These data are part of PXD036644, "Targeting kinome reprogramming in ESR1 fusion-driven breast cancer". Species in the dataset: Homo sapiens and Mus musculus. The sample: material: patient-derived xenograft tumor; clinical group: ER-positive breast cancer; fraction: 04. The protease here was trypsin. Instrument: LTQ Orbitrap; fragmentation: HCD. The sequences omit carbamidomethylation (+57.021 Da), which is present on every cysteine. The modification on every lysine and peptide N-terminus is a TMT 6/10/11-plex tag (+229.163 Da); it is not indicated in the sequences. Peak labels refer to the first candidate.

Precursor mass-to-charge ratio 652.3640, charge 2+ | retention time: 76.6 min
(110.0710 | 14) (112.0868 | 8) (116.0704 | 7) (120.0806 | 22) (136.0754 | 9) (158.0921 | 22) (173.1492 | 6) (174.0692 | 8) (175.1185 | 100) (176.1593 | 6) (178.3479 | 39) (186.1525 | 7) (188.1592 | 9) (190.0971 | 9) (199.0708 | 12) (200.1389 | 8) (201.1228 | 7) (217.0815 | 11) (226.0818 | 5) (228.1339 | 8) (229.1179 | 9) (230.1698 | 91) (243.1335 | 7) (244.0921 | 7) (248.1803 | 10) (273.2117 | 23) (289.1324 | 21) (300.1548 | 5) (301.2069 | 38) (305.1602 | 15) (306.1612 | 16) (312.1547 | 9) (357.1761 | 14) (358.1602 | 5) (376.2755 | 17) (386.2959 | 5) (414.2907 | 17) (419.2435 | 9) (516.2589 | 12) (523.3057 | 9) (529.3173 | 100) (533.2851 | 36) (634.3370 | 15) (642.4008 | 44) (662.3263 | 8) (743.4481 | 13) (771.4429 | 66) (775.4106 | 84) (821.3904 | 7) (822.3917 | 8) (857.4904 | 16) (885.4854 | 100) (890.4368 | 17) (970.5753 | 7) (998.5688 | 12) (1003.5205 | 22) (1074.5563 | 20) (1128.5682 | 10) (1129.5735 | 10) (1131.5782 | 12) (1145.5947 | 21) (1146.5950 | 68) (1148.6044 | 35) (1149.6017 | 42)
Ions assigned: y1+ at 175.12, b6+ at 885.49, b3+ at 529.32, cleaved tag at 230.17, y6+ at 775.41, b5+ at 771.44, b4+ at 642.40, b1+ at 301.21, y4+ at 533.29, a1+ at 273.21, y1-NH3+ at 158.09, y8+ at 1003.52, y2-NH3+ at 289.13, y7+ at 890.44, b2+ at 414.29, a6+ at 857.49, y2+ at 306.16, int LEN at 357.18, a5+ at 743.45, y4-NH3+ at 516.26, b7+ at 998.57, y3+ at 419.24, int LD at 229.12, y5+ at 662.33, imm R-NH3 at 112.09, int NI at 228.13, int NI-CO at 200.14, a7+ at 970.58, int LD-CO at 201.12, int EN at 244.09, int LE at 243.13, int DLE at 358.16, a2+ at 386.30, int EN-H2O at 226.08
Best match: ALDLENIMR
Reliability: 0.99
Molecular formula: C53[13C]4H99N14[15N]O17S
Calculated mass: 1302.7169 Da
Bond coverage: 8 of 8
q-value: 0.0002
Neutral mass: 1302.713 Da
Residues the ladder does not order: none